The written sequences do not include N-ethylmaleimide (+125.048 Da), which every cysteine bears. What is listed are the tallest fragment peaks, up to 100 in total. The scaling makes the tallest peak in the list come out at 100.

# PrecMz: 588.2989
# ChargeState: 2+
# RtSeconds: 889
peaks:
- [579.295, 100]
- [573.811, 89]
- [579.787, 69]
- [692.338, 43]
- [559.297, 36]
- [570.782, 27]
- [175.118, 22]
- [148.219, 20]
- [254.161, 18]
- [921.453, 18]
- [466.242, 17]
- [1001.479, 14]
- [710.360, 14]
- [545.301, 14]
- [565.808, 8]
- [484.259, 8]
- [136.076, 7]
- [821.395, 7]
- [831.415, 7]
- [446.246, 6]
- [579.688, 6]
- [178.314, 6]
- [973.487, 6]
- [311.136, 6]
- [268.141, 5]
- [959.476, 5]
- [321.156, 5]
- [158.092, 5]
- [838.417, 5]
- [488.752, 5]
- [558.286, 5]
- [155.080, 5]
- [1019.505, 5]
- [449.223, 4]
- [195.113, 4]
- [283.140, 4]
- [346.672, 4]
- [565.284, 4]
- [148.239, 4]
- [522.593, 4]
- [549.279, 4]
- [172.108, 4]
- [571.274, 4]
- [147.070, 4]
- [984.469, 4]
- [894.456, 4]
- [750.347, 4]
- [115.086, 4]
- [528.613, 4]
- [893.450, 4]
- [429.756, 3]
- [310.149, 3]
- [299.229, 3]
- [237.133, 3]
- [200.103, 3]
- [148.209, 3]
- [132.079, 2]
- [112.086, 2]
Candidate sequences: {"QAQRPEGAYR": "98%"}
Modifications: none; Elemental formula: C49H78N18O16; Theoretical neutral mass: 1174.5843 Da; Error: -0.9 ppm; Cleavages seen: 5 of 9; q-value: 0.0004; Precursor neutral mass: 1174.583 Da; Peptide ends: one end was not made by the enzyme; Residues the ladder does not order: Q1-A2, Q3-R4, P5-E6, G7-A8
Identified fragments: 579.295 = precursor-18^2 | 579.787 = precursor-17^2 | 692.338 = y6 | 175.118 = y1 | 254.161 = internal RP | 466.242 = y4 | 1001.479 = b9 | 710.360 = b6 | 484.259 = b4 | 136.076 = imm(Y) | 821.395 = b8-17 | 831.415 = y7-17 | 973.487 = a9 | 311.136 = b3-17 | 959.476 = y8-17 | 321.156 = y2-17 | 158.092 = y1-17 | 838.417 = b8 | 488.752 = y8^2 | 346.672 = y6^2 | 172.108 = a2 | 310.149 = b3-18 | 200.103 = b2 | 112.086 = imm(R-17)

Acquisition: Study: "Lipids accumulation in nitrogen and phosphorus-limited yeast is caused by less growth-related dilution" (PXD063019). Species in the dataset: Yarrowia lipolytica and Rhodotorula toruloides. Sample details: strain: IFO0880; material: cells; method: label-free data-dependent acquisition, Orbitrap Fusion Lumos. Digest: trypsin. Fragmented using HCD.